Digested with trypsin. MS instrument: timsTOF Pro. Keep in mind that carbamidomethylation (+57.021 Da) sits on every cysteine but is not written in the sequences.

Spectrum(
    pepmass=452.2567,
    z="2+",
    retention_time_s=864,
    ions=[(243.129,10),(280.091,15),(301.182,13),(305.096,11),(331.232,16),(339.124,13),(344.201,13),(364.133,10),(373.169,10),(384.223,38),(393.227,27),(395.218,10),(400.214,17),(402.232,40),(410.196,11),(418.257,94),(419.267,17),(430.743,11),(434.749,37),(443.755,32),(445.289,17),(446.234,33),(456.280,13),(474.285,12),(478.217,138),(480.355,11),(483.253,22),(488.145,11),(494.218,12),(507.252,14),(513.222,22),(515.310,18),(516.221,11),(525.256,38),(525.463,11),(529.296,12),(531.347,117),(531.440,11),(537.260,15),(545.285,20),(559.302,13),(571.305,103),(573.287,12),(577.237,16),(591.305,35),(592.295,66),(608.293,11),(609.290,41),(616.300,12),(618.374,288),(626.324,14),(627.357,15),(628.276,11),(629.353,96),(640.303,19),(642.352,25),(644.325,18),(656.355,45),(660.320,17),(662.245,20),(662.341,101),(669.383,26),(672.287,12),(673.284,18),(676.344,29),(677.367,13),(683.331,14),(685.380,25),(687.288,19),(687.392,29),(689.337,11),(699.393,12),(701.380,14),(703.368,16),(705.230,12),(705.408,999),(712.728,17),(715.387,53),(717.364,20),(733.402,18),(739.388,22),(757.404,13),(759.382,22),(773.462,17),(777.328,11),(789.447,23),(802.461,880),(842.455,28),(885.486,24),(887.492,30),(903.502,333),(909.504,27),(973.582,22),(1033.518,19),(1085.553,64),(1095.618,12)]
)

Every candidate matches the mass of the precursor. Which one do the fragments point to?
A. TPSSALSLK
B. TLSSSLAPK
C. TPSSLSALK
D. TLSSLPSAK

C, peptide TPSSLSALK. The counts of b and y ions that match are 7 for A, 3 for B, 9 for C and 4 for D.

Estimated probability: 99%
Peaks accounted for: [(301.182, "y6-NH3^2"), (331.232, "y3"), (344.201, "y7-H2O^2"), (373.169, "b4"), (531.347, "y5"), (573.287, "b6"), (618.374, "y6"), (644.325, "b7"), (687.392, "y7-H2O"), (705.408, "y7"), (739.388, "b8-H2O"), (757.404, "b8"), (802.461, "y8")]